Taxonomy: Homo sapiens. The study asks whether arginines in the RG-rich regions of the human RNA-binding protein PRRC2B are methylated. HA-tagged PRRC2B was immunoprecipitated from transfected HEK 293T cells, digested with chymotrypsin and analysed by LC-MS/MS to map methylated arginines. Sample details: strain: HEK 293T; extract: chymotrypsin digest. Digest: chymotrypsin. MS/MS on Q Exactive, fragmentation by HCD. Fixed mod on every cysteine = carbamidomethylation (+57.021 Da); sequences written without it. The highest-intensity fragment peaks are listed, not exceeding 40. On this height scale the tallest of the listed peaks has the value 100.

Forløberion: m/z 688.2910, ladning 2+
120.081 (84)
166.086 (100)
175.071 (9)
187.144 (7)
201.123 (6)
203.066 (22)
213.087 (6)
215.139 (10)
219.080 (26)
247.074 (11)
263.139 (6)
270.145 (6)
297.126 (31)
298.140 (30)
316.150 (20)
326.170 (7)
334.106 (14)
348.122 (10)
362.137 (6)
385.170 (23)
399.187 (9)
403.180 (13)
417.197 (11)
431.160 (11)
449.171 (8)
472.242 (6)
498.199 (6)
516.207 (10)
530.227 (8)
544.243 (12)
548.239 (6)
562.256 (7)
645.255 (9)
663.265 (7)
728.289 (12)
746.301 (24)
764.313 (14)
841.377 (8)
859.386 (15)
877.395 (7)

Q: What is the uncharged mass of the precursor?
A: From (m/z − 1.00728) × 2 we get 1374.567 Da.

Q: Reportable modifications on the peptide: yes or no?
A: Modifications to report: none.

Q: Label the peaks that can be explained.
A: 166.086: y_1; 120.081: immonium F; 297.126: y_2; 298.140: b_3-H2O; 219.080: int SM; 746.301: b_7-H2O; 385.170: b_4-H2O; 203.066: b_2; 316.150: b_3; 859.386: b_8-H2O; 334.106: int SDM; 764.313: b_7; 403.180: b_4; 247.074: int DM; 417.197: int TLSD; 348.122: int SME; 516.207: b_5-H2O; 215.139: int TL; 645.255: b_6-H2O; 175.071: a_2; 449.171: int SMET; 877.395: b_8; 663.265: b_6; 187.144: int TL-CO; 201.123: int SI; 362.137: int MET

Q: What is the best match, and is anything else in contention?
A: DSISMETLSDMF
Confidence: 99%
Lower-ranked matches: n/a

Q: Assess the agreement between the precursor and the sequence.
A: The expected m/z is 688.2914, making the error -0.6 ppm.

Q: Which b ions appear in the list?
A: b2, b3, b4, b6, b7 and b8.

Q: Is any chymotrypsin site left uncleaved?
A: Uncut after L8; total 1.

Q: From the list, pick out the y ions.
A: y1 and y2.